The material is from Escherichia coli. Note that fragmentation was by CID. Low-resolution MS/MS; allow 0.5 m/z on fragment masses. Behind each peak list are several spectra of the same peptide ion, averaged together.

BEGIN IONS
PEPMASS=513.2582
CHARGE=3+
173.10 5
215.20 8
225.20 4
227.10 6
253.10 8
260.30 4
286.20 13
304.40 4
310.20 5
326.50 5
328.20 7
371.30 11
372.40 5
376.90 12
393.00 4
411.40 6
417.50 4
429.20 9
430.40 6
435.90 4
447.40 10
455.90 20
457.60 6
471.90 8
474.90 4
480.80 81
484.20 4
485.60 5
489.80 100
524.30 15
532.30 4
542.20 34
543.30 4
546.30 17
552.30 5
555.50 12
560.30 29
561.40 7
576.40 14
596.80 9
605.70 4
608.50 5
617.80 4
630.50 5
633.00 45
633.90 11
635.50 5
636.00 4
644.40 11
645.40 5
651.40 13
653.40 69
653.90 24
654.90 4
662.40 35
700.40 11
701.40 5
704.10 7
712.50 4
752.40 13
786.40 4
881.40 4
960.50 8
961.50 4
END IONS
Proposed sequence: LTLTMPETM[Oxidation]SIER - secure, 99%
Molecular formula: C64H112N16O23S2
Theoretical neutral mass: 1536.7528 Da
Species: Escherichia coli
Order taken from the database: L1-T2, M9-I11, E12-R13
Peak labels: 215.20 b2+, 286.20 y2-H2O+, 310.20 b3-H2O+, 328.20 b3+, 376.90 y6++, 429.20 b4+, 480.80 y8-H2O++, 489.80 y8++, 542.20 b5-H2O+, 543.30 b5-H2O+ 13C, 546.30 y9-H2O++, 555.50 y9++, 560.30 b5+, 596.80 y10-H2O++, 617.80 b11++, 651.40 y5+, 653.40 y11-H2O++, 662.40 y11++, 752.40 y6+, 786.40 b7+, 881.40 y7+